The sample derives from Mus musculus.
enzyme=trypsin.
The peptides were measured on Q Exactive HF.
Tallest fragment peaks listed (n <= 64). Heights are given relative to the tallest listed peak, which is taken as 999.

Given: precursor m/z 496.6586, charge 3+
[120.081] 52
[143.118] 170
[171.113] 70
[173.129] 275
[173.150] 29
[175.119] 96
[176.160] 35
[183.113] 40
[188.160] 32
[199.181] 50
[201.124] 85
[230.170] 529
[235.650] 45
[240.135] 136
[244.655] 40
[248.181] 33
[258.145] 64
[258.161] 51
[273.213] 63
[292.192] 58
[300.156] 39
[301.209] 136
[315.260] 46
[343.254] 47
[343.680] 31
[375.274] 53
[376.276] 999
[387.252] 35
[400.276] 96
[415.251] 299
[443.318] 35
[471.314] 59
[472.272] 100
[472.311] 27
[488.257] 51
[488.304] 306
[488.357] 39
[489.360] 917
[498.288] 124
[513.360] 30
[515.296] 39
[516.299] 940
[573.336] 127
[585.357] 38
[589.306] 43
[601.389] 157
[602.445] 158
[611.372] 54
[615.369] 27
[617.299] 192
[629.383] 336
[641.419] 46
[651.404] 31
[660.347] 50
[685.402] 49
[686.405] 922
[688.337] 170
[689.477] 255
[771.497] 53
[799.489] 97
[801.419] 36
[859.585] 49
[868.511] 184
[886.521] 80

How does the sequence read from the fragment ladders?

The precursor appears at m/z 496.6586 with charge 3+; its neutral mass is 1486.954 Da.

With water plus a proton (19.018) as the starting point, the y ladder from the C-terminus reads:
y1 376.276: +357.258 = K(+229.16)
y2 489.360: +113.084 = L/I
y3 602.445: +113.085 = L/I
y4 689.477: +87.032 = S
y6 859.585: +170.108 = a gap consistent with A + V, or G + L/I
Between the last y ion and the whole peptide (MH+): 628.38 = an unread stretch

b series, N-terminal residue first, counted from a proton (1.007):
b1 301.209: +300.202 = A with the terminal +229.16
b2 415.251: +114.042 = N
b3 516.299: +101.048 = T
b4 629.383: +113.084 = L/I
b5 686.405: +57.022 = G
b6 799.489: +113.084 = L/I
b7 886.521: +87.032 = S
MH+ less water exceeds the last b ion by 583.43, corresponding to an unread stretch

Calculated mass 1486.949 Da; matched peptide [+229.1629]-ANTIGISLIK[+229.1629]. The mass differences alone cannot distinguish L from I.

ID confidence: 99%
Fragment annotation: 143.118 IG-CO internal | 171.113 IG internal | 173.129 IS-CO internal | 183.113 IS-H2O internal | 201.124 IS internal | 230.170 tag ion | 240.135 GIS-H2O internal | 258.145 GIS internal | 273.213 a1 | 301.209 b1 | 376.276 y1 | 387.252 a2 | 415.251 b2 | 488.304 a3 | 489.360 y2 | 498.288 b3-H2O | 516.299 b3 | 601.389 a4 | 602.445 y3 | 611.372 b4-H2O | 629.383 b4 | 686.405 b5 | 689.477 y4 | 771.497 a6 | 799.489 b6 | 859.585 y6 | 868.511 b7-H2O | 886.521 b7